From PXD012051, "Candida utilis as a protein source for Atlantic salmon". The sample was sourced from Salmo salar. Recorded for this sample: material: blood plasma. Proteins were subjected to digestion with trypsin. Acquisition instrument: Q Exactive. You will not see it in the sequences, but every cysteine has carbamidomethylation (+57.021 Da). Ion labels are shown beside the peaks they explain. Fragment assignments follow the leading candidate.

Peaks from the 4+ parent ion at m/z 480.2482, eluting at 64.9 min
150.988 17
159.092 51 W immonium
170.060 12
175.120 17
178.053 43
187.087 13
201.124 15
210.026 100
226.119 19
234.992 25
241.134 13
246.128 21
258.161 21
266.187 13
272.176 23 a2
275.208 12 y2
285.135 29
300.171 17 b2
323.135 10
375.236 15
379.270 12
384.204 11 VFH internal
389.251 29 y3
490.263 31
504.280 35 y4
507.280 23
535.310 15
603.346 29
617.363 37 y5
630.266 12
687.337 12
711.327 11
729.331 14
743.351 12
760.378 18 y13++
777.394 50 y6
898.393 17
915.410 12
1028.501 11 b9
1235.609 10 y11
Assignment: IWVFHSNSGLCLDNKK
Estimated probability: 0.99
Mods: only the fixed ones | Precursor mass error: +3.6 ppm | Matched intensity: 34% | Bond coverage: 9 of 15 | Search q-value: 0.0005 | Precursor neutral mass: 1916.964 Da